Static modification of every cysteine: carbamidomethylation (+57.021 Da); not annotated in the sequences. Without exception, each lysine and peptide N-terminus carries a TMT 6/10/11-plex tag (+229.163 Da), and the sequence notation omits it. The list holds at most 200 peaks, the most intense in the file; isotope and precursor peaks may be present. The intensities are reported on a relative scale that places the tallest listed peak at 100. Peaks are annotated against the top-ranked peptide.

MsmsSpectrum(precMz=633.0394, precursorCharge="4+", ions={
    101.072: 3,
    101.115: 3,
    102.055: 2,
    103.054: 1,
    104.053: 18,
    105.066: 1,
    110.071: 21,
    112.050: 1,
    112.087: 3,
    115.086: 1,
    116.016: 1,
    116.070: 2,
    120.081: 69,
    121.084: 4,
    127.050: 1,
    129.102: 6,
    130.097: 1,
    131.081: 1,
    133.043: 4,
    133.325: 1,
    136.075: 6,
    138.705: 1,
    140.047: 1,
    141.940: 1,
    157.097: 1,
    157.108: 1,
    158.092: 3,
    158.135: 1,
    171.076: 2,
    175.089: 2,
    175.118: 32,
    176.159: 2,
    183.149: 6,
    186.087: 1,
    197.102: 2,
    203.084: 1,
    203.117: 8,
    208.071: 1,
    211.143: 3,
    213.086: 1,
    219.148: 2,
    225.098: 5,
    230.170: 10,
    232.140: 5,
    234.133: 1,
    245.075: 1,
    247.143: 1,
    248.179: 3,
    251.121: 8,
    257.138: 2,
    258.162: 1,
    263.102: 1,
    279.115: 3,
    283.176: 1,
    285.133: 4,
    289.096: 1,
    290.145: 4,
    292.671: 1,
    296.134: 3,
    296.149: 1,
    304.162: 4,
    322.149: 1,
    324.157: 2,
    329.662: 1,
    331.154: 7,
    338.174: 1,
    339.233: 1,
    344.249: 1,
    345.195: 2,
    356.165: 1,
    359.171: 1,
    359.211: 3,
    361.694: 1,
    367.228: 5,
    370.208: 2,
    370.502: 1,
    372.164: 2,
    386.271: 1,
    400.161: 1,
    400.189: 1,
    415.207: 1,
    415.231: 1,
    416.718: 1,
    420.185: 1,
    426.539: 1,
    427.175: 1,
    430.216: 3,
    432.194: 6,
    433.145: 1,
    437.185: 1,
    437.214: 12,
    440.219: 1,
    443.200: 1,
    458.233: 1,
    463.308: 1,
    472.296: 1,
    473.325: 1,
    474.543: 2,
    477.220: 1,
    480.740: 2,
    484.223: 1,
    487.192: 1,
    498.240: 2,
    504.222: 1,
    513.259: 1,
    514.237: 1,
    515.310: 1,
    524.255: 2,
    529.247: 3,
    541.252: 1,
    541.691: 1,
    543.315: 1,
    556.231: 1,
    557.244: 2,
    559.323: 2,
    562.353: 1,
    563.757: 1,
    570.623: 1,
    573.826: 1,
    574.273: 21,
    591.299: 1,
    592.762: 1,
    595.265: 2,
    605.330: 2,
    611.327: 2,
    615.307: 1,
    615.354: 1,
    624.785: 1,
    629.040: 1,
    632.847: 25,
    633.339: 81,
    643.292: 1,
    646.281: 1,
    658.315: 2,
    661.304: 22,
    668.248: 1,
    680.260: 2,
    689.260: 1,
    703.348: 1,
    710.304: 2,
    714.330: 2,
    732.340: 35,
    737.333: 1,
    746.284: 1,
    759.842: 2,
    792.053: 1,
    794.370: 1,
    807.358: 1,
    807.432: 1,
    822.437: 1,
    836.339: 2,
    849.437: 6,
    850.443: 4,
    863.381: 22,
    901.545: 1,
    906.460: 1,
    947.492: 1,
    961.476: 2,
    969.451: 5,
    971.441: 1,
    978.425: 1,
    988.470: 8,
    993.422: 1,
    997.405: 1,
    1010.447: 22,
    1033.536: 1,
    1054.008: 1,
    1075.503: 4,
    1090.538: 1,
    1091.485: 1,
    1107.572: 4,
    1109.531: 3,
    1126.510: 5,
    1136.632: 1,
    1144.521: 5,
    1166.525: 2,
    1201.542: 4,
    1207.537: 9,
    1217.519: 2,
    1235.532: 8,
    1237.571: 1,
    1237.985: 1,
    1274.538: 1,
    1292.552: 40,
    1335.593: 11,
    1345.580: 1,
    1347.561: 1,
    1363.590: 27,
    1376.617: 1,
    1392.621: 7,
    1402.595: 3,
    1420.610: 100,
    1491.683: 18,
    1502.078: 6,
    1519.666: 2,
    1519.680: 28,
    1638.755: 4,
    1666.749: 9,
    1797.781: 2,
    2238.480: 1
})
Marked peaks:
| m/z | ion |
|---|---|
| 1420.610 | b11 |
| 120.081 | imm(F) |
| 1292.552 | b9 |
| 732.340 | y6 |
| 175.118 | y1 |
| 1519.680 | b12 |
| 1363.590 | b10 |
| 1010.447 | y8 |
| 863.381 | y7 |
| 661.304 | y5 |
| 110.071 | imm(H) |
| 574.273 | y4 |
| 104.053 | imm(M) |
| 1491.683 | a12 |
| 437.214 | y3 |
| 1335.593 | a10 |
| 230.170 | whole tag |
| 1666.749 | b13 |
| 1207.537 | a8 |
| 988.470 | b6 |
| 1235.532 | b8 |
| 251.121 | int FM-CO |
| 331.154 | y5^2 |
| 1392.621 | a11 |
| 432.194 | y7^2 |
| 129.102 | int GV-CO |
| 225.098 | int SH |
| 290.145 | y2 |
| 121.084 | imm(F) isotope |
| 1075.503 | b7 |
| 133.043 | imm(C(cam)) |
| 285.133 | int HF |
| 1638.755 | a13 |
| 112.087 | imm(R-NH3) |
| 1402.595 | b11-H2O |
| 158.092 | y1-NH3 |
| 296.134 | int ASH |
| 430.216 | b5^2 |
| 529.247 | b7-H2O^2 |
| 279.115 | int FM |
| 102.055 | imm(E) |
| 197.102 | int SH-CO |
| 557.244 | y4-NH3 |
| 219.148 | int VF-CO |
| 175.089 | int MA-CO |
| 714.330 | y6-H2O |
| 1217.519 | b8-H2O |
| 658.315 | b3-NH3 |
| 372.164 | int SHF |
| 257.138 | int HF-CO |
| 1797.781 | b14 |
| 157.097 | int GV |
| 487.192 | int SHFD |
| 427.175 | int MASH |
| 186.087 | int GAG |
| 386.271 | b1 |
| 1274.538 | b9-H2O |
| 643.292 | y5-H2O |
| 400.161 | int HFD |
| 993.422 | y8-NH3 |
| 420.185 | y3-NH3 |
| 1237.571 | y11 |
| 978.425 | b16^2 |
| 338.174 | b3^2 |
| 443.200 | int ASHF |
| 203.084 | int MA |
| 515.310 | b2 |
| 157.108 | y1-H2O |
| 247.143 | int VF |
| 322.149 | y5-H2O^2 |
| 971.441 | b6-NH3 |
| 263.102 | int FD |
| 289.096 | int CGA |
| 1345.580 | b10-H2O |
| 258.162 | b2^2 |
| 437.185 | int FMAS |
| 329.662 | b3-NH3^2 |
Peptide candidates:
1. RECPSESCGAGVFMASHFDR [confident, 99%]
PTMs: only the fixed ones
Chemical formula: C102[13C]4H162N31[15N]O34S3
Monoisotopic mass: 2528.1198 Da
Precursor error: +3.4 ppm
Intensity explained: 68%
Cleavages seen: 18 of 19
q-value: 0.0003
Protein: Ubiquitin-ribosomal protein eS31 fusion protein (NEMVEDRAFT_v1g159364, A7RJ25)
Measured neutral mass: 2528.128 Da
Order not shown by the fragments: P4-S5

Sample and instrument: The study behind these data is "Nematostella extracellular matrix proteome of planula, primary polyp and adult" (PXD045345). Source species: Nematostella vectensis. Sample conditions: material: decellularized mesoglea (extracellular matrix). Proteins were digested with trypsin. The mass spectrometer was Q Exactive.